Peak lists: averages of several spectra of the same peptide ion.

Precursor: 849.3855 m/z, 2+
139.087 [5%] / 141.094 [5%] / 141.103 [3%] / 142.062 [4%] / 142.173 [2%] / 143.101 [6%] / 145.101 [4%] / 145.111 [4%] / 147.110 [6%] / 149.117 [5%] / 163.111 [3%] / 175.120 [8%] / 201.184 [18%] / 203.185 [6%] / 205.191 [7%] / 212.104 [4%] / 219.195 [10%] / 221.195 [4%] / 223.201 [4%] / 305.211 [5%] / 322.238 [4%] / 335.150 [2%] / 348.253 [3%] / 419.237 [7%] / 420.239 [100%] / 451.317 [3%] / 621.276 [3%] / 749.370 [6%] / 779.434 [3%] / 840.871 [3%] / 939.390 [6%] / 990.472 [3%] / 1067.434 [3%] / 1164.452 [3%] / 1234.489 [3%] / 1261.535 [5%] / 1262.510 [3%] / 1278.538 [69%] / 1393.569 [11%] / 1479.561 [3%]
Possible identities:
* [+304.2054]-DPNQGTC[+57.0215]TNAC[+57.0215]R, very strong
Explained intensity: 60%
Protein match: tRNA hydroxylation protein P (trhP, P76403)
Organism: Escherichia coli
Residues the ladder does not order: P2-N3, G5-C7, T8-A10
Identified fragments: 420.239: b1, 1278.538: y11, 175.120: y1, 939.390: y8, 305.211: intact tag, 1261.535: y11-NH3, 212.104: int(PN), 1067.434: y9, 621.276: y5, 840.871: parent-NH3++, 1164.452: y10-NH3, 335.150: y2

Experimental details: organism=Escherichia coli. Fragmentation method: HCD.